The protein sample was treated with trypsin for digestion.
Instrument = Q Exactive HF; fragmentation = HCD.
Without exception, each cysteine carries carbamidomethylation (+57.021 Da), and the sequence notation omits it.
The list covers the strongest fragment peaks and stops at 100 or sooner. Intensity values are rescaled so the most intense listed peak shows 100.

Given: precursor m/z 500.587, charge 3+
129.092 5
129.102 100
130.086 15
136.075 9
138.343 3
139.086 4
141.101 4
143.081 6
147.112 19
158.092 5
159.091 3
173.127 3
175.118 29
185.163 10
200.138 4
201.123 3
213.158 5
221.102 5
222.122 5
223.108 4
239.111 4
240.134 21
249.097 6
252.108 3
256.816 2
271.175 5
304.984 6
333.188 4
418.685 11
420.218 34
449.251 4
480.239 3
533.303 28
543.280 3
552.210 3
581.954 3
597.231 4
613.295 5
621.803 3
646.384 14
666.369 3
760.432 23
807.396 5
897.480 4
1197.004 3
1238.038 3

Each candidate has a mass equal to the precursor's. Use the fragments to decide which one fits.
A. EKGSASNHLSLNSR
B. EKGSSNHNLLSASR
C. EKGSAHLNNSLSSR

B = EKGSSNHNLLSASR. The number of matched b and y ions is 2 for A, 9 for B and 2 for C.

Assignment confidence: near certain, 99%
Marked peaks:
175.118	y1
333.188	y3
420.218	y4
533.303	y5
646.384	y6
760.432	y7
897.480	y8
449.251	y8^2
621.803	y12^2
158.092	y1-NH3
613.295	y12-NH3^2
240.134	b2-H2O
418.685	b8-H2O^2
173.127	int LS-CO
201.123	int LS
252.108	int NH